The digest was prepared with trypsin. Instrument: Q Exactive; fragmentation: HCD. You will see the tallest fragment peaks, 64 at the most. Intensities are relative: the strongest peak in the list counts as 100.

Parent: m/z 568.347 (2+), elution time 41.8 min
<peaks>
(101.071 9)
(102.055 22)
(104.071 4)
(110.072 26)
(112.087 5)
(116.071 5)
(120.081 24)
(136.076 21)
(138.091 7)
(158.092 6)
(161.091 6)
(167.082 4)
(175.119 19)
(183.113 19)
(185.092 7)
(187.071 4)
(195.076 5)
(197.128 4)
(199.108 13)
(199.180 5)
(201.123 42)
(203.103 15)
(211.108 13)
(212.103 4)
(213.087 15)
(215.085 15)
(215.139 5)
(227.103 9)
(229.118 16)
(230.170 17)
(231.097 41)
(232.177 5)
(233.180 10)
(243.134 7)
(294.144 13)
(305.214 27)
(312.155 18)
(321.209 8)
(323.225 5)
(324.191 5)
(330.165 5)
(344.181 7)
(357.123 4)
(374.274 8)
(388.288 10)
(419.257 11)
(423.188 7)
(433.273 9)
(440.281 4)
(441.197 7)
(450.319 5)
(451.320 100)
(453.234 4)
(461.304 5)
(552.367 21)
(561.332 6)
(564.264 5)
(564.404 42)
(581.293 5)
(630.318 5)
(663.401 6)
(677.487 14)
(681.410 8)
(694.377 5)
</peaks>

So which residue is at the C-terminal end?
K, lysine.

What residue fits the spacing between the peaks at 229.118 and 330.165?
The spacing of 101.047 matches threonine (T), whose residue mass is 101.048.

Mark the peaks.
  451.320 y1
  564.404 y2
  677.487 y3
  229.118 b2
  330.165 b3
  211.108 b2-18
  312.155 b3-18
  441.197 b4-18
  102.055 a1
  201.123 a2
  344.181 internal TEL
  305.214 cleaved tag

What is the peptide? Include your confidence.
EVTELIK(tmtpro)
Estimated probability: 0.98

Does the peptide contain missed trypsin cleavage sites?
Zero.

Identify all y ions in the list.
y1, y2 and y3.

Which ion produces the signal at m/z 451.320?
m/z 451.320 corresponds to y1, i.e. the last residue (K), charge 1+.

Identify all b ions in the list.
b2 and b3.